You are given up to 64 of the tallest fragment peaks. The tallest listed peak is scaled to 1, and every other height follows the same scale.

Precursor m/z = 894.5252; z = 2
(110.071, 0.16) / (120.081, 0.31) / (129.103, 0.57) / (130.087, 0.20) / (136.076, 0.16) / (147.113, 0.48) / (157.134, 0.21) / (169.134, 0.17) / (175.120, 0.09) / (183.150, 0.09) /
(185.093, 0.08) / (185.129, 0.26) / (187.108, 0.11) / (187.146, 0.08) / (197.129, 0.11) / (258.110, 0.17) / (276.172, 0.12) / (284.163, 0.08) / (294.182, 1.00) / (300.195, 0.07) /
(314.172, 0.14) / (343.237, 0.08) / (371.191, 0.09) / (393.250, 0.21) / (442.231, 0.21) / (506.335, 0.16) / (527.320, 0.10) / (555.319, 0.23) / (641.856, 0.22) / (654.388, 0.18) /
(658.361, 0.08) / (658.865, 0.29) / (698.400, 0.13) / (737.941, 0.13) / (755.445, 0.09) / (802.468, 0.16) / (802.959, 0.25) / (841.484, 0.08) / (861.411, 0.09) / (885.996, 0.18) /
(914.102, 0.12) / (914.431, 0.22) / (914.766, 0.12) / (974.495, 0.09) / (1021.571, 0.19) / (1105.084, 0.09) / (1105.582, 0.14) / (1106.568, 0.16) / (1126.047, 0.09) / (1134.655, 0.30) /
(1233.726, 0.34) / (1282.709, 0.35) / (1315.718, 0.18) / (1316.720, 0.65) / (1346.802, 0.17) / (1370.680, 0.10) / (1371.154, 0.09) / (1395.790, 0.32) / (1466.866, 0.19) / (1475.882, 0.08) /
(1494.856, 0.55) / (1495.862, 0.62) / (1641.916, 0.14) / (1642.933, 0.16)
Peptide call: ALEQLVLTREELVFK, low, 50%; alternatively ALEQLVLTREEIVFK, low, 50%
Neutral mass: 1787.036 Da
Peak labels, assuming the first: 147.113 -> y1, 294.182 -> y2, 393.250 -> y3, 506.335 -> y4, 1021.571 -> y8, 1134.655 -> y9, 1233.726 -> y10, 1346.802 -> y11, 737.941 -> y12(2+), 185.129 -> b2, 314.172 -> b3, 442.231 -> b4, 555.319 -> b5, 654.388 -> b6, 1282.709 -> b11, 641.856 -> b11(2+), 1395.790 -> b12, 698.400 -> b12(2+), 1494.856 -> b13, 1641.916 -> b14, 129.103 -> y1-18, 130.087 -> y1-17, 276.172 -> y2-18, 157.134 -> a2, 527.320 -> a5, 1466.866 -> a13, 258.110 -> int. EQ, 371.191 -> int. LEQ, 120.081 -> imm. F, 1495.862 -> b13 iso1

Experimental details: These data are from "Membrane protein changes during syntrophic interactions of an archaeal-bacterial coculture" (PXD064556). Organisms in this study: Nitratidesulfovibrio vulgaris str. Hildenborough and Methanococcus maripaludis S2. Sample details: treatment: monoculture; material: whole cells; medium: CCMA medium, anaerobic, 37 °C; time: stationary phase. Digest: trypsin. The spectra come from Orbitrap Exploris 480, and fragmentation was by HCD.